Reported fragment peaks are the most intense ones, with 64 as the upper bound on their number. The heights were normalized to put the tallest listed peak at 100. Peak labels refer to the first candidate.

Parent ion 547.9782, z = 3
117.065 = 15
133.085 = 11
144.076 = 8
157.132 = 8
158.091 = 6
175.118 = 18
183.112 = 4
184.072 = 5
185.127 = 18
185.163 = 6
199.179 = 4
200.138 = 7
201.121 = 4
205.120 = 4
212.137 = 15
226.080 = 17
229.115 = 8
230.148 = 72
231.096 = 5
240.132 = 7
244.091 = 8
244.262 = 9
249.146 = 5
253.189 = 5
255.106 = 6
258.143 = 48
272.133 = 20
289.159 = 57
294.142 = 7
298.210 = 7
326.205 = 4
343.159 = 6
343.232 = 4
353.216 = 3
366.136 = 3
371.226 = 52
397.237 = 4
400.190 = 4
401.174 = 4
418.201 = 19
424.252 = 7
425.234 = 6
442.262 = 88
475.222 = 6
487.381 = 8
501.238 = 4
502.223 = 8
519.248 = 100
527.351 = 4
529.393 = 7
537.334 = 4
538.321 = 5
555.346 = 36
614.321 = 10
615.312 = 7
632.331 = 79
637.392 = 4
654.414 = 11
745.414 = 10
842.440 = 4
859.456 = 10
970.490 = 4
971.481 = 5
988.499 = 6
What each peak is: 117.07 (a1) | 157.13 (int LA-CO) | 158.09 (y1-NH3) | 175.12 (y1) | 185.13 (int LA) | 201.12 (int VE-CO) | 226.08 (int EN-H2O) | 229.12 (int VE) | 230.15 (a2) | 231.10 (int TE) | 240.13 (b2-H2O) | 244.09 (int EN) | 258.14 (b2) | 272.13 (y2-NH3) | 289.16 (y2) | 298.21 (int LLA) | 343.16 (int VEN) | 343.23 (a3) | 353.22 (b3-H2O) | 371.23 (b3) | 400.19 (y3-H2O) | 401.17 (y3-NH3) | 418.20 (y3) | 424.25 (b4-H2O) | 442.26 (b4) | 501.24 (y4-H2O) | 502.22 (y4-NH3) | 519.25 (y4) | 527.35 (a5) | 537.33 (b5-H2O) | 555.35 (b5) | 614.32 (y5-H2O) | 632.33 (y5) | 654.41 (b6) | 745.41 (y6) | 859.46 (y7) | 970.49 (y8-H2O) | 988.50 (y8)
Ranking:
#1 [Carbamidomethyl]-SLLAIVENLLTENR	likely, 75%
#2 something unlisted	unlikely, 25%

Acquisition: The peptides come from proteins digested with trypsin. Ions fragmented via HCD.